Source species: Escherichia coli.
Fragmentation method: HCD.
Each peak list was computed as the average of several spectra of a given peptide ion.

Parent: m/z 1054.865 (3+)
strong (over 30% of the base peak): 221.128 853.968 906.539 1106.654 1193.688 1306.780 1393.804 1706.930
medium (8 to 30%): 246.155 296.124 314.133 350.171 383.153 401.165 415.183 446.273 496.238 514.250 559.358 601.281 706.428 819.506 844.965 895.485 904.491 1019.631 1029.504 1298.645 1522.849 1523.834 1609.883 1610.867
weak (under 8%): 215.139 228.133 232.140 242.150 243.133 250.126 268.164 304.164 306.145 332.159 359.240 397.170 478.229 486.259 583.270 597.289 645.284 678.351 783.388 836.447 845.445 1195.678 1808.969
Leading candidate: MNM[Oxidation]SQLTERTFTPSESLSSLSLFLSLAR
Confidence: very likely
Other possibilities: M[Oxidation]NMSQLTERTFTPSESLSSLSLFLSLAR (long shot)
The peaks do not settle the modification site.
Molecular formula: C136H224N36O46S2; Theoretical neutral mass: 3161.5737 Da; Matched intensity: 81%; Bonds covered: 16 of 27; Source protein: Uncharacterized protein YbjX (ybjX, P75829); Protein's organism: Escherichia coli; Order not fixed by the main ion series: M1-F11, A27-R28
Fragment matches, taking the likeliest candidate: {"y2": 246.155, "y3": 359.240, "y4": 446.273, "y5": 559.358, "y6": 706.428, "y7": 819.506, "y8": 906.539, "y9": 1019.631, "y10": 1106.654, "y11": 1193.688, "y12": 1306.780, "y13": 1393.804, "y14": 1522.849, "y15": 1609.883, "y16": 1706.930, "y16++": 853.968, "y17++": 904.491, "y16-H2O++": 844.965, "y16-NH3++": 845.445, "y17-H2O++": 895.485, "int. LT": 215.139, "int. QL": 242.150, "int. PSE-H2O": 296.124, "int. PSE": 314.133, "int. TFT-H2O": 332.159, "int. TFT": 350.171, "int. PSES": 401.165, "int. TPSE": 415.183, "int. PSESL": 514.250, "int. PSESLS": 601.281, "y14 13C": 1523.834, "y15 13C": 1610.867}